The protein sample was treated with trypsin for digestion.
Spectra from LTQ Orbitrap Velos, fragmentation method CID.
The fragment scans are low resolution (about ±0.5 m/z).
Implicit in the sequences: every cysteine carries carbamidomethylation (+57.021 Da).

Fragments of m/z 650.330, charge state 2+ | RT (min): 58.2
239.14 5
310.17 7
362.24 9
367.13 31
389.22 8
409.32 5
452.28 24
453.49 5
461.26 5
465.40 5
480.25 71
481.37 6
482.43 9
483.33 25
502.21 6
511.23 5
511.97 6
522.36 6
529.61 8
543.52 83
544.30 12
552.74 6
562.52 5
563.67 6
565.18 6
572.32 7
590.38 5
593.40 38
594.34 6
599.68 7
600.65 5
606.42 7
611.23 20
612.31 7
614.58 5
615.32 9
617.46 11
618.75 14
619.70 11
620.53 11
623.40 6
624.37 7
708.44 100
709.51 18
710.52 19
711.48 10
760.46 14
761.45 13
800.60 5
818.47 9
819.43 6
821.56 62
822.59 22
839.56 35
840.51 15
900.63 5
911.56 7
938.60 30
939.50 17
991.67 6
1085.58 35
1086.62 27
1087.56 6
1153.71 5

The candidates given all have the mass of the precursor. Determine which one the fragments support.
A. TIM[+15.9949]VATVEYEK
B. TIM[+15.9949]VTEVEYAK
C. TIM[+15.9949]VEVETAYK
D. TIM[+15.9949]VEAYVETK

It is C, TIM[+15.9949]VEVETAYK. Matching the b and y ions to the spectrum gives 8 for A, 9 for B, 14 for C and 10 for D.

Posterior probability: 99%
Peak assignments:
* 310.17 = y2+
* 482.43 = y4+
* 710.52 = y6+
* 839.56 = y7+
* 938.60 = y8+
* 1085.58 = y9+
* 543.52 = y9++
* 362.24 = b3+
* 461.26 = b4+
* 590.38 = b5+
* 818.47 = b7+
* 1153.71 = b10+
* 465.40 = y4-NH3+
* 572.32 = b5-H2O+
* 800.60 = b7-H2O+
* 711.48 = y6+ M+1
* 819.43 = b7+ M+1
* 840.51 = y7+ M+1
* 939.50 = y8+ M+1
* 1086.62 = y9+ M+1